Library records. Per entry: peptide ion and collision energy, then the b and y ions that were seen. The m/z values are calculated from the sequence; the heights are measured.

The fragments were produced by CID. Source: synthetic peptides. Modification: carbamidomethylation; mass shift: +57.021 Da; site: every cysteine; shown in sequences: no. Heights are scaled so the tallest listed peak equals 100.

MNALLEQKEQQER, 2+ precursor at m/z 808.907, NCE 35
246.091	9	b2
304.162	6	y2
317.128	31	b3
409.212	5	y6++
430.212	11	b4
432.220	17	y3
473.241	3	y7++
529.271	4	b9++
537.762	1	y8++
543.296	20	b5
560.279	39	y4
593.300	4	b10++
594.304	15	y9++
650.846	23	y10++
657.330	3	b11++
672.339	14	b6
686.365	17	y11++
689.321	67	y5
743.386	20	y12++
800.397	71	b7
817.416	35	y6
928.492	21	b8
945.475	70	y7
1057.535	29	b9
1074.517	100	y8
1185.593	7	b10
1187.601	50	y9
1300.686	8	y10
1313.652	4	b11
1371.723	3	y11
1442.694	9	b12
1485.766	1	y12

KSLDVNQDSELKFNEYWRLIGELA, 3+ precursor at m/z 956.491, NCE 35
272.160	1	b5++
329.182	1	b6++
329.218	1	b3
332.182	1	y3
386.240	1	y7++
389.203	4	y4
393.211	1	b7++
444.245	11	b4
479.279	1	y8++
494.241	1	b9++
502.287	4	y5
543.314	9	b5
558.762	2	b10++
615.304	5	b11++
615.371	5	y6
625.332	4	y10++
657.357	4	b6
679.352	3	b12++
682.354	6	y11++
752.886	12	b13++
771.472	22	y7
785.415	7	b7
809.907	9	b14++
819.936	12	y13++
874.429	23	b15++
876.478	21	y14++
900.442	35	b8
957.552	1	y8
984.515	22	y16++
987.474	5	b9
1049.000	19	b17++
1106.058	4	y18++
1116.517	21	b10
1120.615	27	y9
1127.050	25	b18++
1163.079	22	y19++
1183.592	42	b19++
1212.613	39	y20++
1229.601	25	b11
1240.134	100	b20++
1249.658	10	y10
1268.645	25	b21++
1270.127	24	y21++
1326.669	16	y22++
1333.167	46	b22++
1357.696	6	b12
1363.700	17	y11
1370.185	58	y23++
1389.708	1	b23++
1504.764	1	b13
1510.769	18	y12
1618.807	1	b14
1638.864	3	y13
1747.850	1	b15
1751.948	1	y14
1880.990	1	y15
1910.913	1	b16
1968.023	1	y16

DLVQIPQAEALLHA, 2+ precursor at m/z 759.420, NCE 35
227.114	1	y2
229.118	3	b2
328.187	7	b3
340.198	1	y3
453.282	3	y4
456.245	11	b4
475.259	2	y9++
524.319	5	y5
531.801	1	y10++
569.329	31	b5
595.830	7	y11++
645.364	11	y12++
653.362	1	y6
666.382	1	b6
701.906	1	y13++
714.896	3	b13++
724.399	1	y7
794.441	1	b7
852.457	1	y8
865.478	1	b8
949.510	100	y9
994.520	1	b9
1062.594	15	y10
1065.557	2	b10
1178.642	1	b11
1190.653	8	y11
1289.721	1	y12
1291.726	1	b12

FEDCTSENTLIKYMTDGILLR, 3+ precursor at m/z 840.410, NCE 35
277.118	24	b2
286.200	3	y5++
288.203	6	y2
392.145	20	b3
394.237	1	y7++
401.287	8	y3
514.371	12	y4
541.289	7	y9++
552.176	8	b4
571.393	58	y5
605.337	65	y10++
661.879	19	y11++
686.420	35	y6
718.421	29	y12++
740.256	29	b6
768.945	24	y13++
787.467	100	y7
801.361	34	b13++
825.966	63	y14++
869.298	8	b7
890.487	31	y15++
917.405	17	b15++
918.508	54	y8
934.003	99	y16++
974.919	18	b16++
984.527	92	y17++
1003.430	11	b17++
1059.972	3	b18++
1064.542	88	y18++
1081.571	46	y9
1084.389	8	b9
1116.514	19	b19++
1173.056	6	b20++
1186.577	25	y20++
1197.473	5	b10
1209.666	12	y10
1310.557	13	b11
1322.750	9	y11
1438.652	7	b12
1536.882	1	y13

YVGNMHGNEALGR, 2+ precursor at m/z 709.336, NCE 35
232.140	5	y2
263.139	4	b2
320.160	1	b3
330.177	1	y6++
345.224	3	y3
416.262	17	y4
427.217	15	y8++
434.203	8	b4
492.738	4	y9++
537.227	4	b10++
545.304	6	y5
549.759	7	y10++
565.244	13	b5
578.270	100	y11++
622.280	1	b12++
627.804	21	y12++
659.347	13	y6
702.303	32	b6
716.369	48	y7
759.324	6	b7
853.427	79	y8
873.367	4	b8
984.468	23	y9
1002.410	17	b9
1073.447	6	b10
1098.511	2	y10
1155.532	23	y11
1186.531	9	b11
1243.552	4	b12

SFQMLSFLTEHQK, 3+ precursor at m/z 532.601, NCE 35
235.108	7	b2
271.140	1	y4++
275.171	1	y2
321.664	1	y5++
363.166	2	b3
378.206	1	y6++
412.230	1	y3
451.740	1	y7++
494.207	1	b4
495.256	2	y8++
541.273	1	y4
551.798	5	y9++
607.291	1	b5
617.318	10	y10++
642.321	1	y5
661.316	1	b11++
681.348	100	y11++
694.323	1	b6
725.345	1	b12++
754.882	1	y12++
755.405	2	y6
841.391	1	b7
902.473	1	y7
954.475	1	b8
989.505	1	y8
1102.589	1	y9
1233.630	1	y10

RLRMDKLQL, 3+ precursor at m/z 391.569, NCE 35
132.102	15	y1
135.600	1	b2++
213.650	6	b3++
251.173	1	y4++
260.160	7	y2
270.192	2	b2
279.171	3	b4++
336.684	100	b5++
373.245	41	y3
374.207	21	y6++
400.732	20	b6++
452.258	1	y7++
457.274	40	b7++
501.340	6	y4
508.800	3	y8++
521.303	81	b8++
557.334	12	b4
616.366	1	y5
672.361	4	b5
747.407	1	y6
800.456	1	b6
903.508	1	y7
913.540	1	b7

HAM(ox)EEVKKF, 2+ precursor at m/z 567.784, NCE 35
209.103	11	b2
294.181	36	y2
357.150	6	b6++
422.276	18	y3
485.181	100	b4
485.245	100	b8++
499.255	15	y8++
521.345	6	y4
614.224	22	b5
650.387	6	y5
713.292	47	b6
841.387	56	b7
997.502	11	y8

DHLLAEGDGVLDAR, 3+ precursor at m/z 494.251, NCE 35
175.119	1	y1
181.095	1	y3++
237.637	6	y4++
240.134	1	b4++
246.156	4	y2
253.093	1	b2
275.653	1	b5++
287.171	2	y5++
315.682	2	y6++
340.174	2	b6++
361.183	20	y3
366.177	1	b3
368.685	1	b7++
373.196	1	y7++
401.706	3	y8++
426.198	3	b8++
454.709	11	b9++
466.228	2	y9++
474.267	100	y4
479.261	5	b4
501.746	1	y10++
504.243	34	b10++
550.298	3	b5
558.288	2	y11++
560.785	27	b11++
573.336	3	y5
614.830	1	y12++
618.299	5	b12++
630.357	3	y6
653.817	1	b13++
679.341	6	b6
736.362	1	b7
745.384	1	y7
802.405	2	y8
851.389	3	b8
908.411	15	b9
1007.479	3	b10

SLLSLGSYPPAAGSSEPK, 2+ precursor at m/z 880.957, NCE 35
314.207	1	b3
373.208	1	y3
401.239	1	b4
422.214	1	y9++
460.240	1	y4
470.740	1	y10++
514.324	1	b5
547.272	1	y5
552.272	1	y11++
571.345	1	b6
604.294	5	y6
624.299	1	y13++
658.377	2	b7
675.331	3	y7
680.841	1	y14++
724.357	2	y15++
746.368	1	y8
780.899	1	y16++
821.440	17	b8
843.421	3	y9
918.493	1	b9
940.473	100	y10
1015.546	1	b10
1086.583	1	b11
1103.537	11	y11
1157.620	2	b12
1190.569	7	y12
1214.642	1	b13
1247.590	13	y13
1301.674	1	b14
1360.674	2	y14
1388.706	1	b15
1447.706	1	y15
1517.748	4	b16
1560.790	1	y16
1614.801	1	b17

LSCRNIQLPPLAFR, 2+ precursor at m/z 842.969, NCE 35
322.187	3	y2
361.154	1	b3
393.224	6	y3
407.253	1	y7++
471.282	2	y8++
493.266	2	b8++
506.309	2	y4
517.255	9	b4
541.792	4	b9++
590.319	3	b10++
603.361	11	y5
631.298	6	b5
646.861	3	b11++
662.896	7	y11++
682.379	16	b12++
700.414	100	y6
742.911	13	y12++
744.382	9	b6
786.427	13	y13++
813.498	28	y7
872.441	16	b7
941.557	24	y8
985.525	65	b8
1054.641	16	y9
1082.578	3	b9
1168.684	24	y10
1179.630	4	b10
1292.714	8	b11
1363.751	9	b12
1484.815	1	y12
1510.820	18	b13
1571.848	1	y13

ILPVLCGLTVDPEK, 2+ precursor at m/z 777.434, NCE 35
227.175	1	b2
276.155	1	y2
324.228	1	b3
373.208	7	y3
401.221	1	y7++
423.297	2	b4
488.235	9	y4
536.381	3	b5
566.289	1	y10++
587.304	2	y5
615.824	1	y11++
664.350	100	y12++
688.351	5	y6
696.411	3	b6
720.892	2	y13++
753.433	1	b7
801.435	1	y7
858.457	5	y8
866.517	4	b8
967.565	2	b9
1018.487	7	y9
1066.633	5	b10
1131.571	4	y10
1181.660	5	b11
1230.640	1	y11
1278.713	1	b12
1327.693	7	y12
1407.755	1	b13

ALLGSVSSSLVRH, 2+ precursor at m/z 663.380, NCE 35
185.128	1	b2
298.213	3	b3
312.178	24	y2
349.701	1	y6++
355.234	3	b4
393.217	2	y7++
411.246	16	y3
442.266	6	b5
486.267	9	y9++
514.778	37	y10++
524.330	15	y4
541.334	5	b6
571.320	100	y11++
585.846	5	b12++
611.362	21	y5
627.862	11	y12++
628.366	11	b7
698.394	33	y6
715.398	1	b8
785.426	98	y7
802.430	1	b9
884.495	34	y8
915.515	2	b10
971.527	17	y9
1014.583	4	b11
1028.548	39	y10
1141.632	11	y11
1170.684	42	b12
1254.716	1	y12

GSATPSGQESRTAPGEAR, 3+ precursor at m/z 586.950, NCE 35
175.119	1	y1
188.103	1	y3++
216.098	1	b3
246.156	1	y2
265.140	2	y5++
317.146	10	b4
351.182	1	y7++
375.199	1	y3
414.198	1	b5
429.233	1	y8++
432.220	1	y4
472.749	4	y9++
501.230	1	b6
529.273	14	y5
537.270	1	y10++
558.252	1	b7
580.271	1	b12++
600.310	1	y6
601.300	1	y11++
615.789	8	b13++
629.810	2	y12++
664.315	1	b14++
673.326	4	y13++
686.310	1	b8
692.826	1	b15++
701.358	1	y7
721.853	100	y14++
757.348	1	b16++
772.377	9	y15++
792.866	1	b17++
807.895	4	y16++
815.353	1	b9
851.411	1	y17++
857.459	1	y8
902.385	1	b10
944.491	1	y9
1058.486	1	b11
1073.533	1	y10
1159.534	1	b12
1201.592	1	y11
1230.571	1	b13